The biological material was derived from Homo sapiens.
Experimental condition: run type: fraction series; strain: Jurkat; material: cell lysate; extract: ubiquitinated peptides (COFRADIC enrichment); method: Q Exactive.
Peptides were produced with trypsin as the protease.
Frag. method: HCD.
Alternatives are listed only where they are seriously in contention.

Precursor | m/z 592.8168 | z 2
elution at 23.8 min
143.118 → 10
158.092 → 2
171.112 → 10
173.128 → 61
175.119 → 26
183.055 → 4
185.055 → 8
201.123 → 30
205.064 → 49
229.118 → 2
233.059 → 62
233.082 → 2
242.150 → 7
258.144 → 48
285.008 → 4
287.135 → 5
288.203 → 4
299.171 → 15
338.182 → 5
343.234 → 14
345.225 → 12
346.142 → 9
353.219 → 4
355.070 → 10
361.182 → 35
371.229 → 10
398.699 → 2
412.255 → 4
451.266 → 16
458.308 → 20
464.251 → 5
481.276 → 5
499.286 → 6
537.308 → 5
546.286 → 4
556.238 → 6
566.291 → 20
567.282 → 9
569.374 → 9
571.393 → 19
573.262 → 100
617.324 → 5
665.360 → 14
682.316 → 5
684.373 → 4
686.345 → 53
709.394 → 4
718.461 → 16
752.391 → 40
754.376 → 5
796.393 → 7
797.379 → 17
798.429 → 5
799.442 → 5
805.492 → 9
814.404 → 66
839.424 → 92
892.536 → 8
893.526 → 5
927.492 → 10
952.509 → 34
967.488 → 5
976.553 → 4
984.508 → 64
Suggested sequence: SLGLQLPDGQ[Deamidated]R, 0.99
Modified residues: deamidation on Q10 | Elemental formula: C50H85N15O18 | Calculated mass: 1183.6197 Da | Precursor error: -0.6 ppm | Explained intensity: 54% | Protein: Phosphoribosylformylglycinamidine synthase (PFAS, O15067) | Residues: 407-417 | Taxon: Homo sapiens
Ion assignments: 175.119 -> y1, 361.182 -> y3, 573.262 -> y5, 287.135 -> y5²⁺, 686.345 -> y6, 814.404 -> y7, 927.492 -> y8, 464.251 -> y8²⁺, 984.508 -> y9, 201.123 -> b2, 258.144 -> b3, 371.229 -> b4, 499.286 -> b5, 158.092 -> y1-NH3, 556.238 -> y5-NH3, 796.393 -> y7-H2O, 797.379 -> y7-NH3, 398.699 -> y7-H2O²⁺, 967.488 -> y9-NH3, 353.219 -> b4-H2O, 481.276 -> b5-H2O, 173.128 -> a2, 343.234 -> a4, 143.118 -> internal-LG-CO, 171.112 -> internal-LG, 242.150 -> internal-LQ, 299.171 -> internal-GLQ, 412.255 -> internal-LGLQ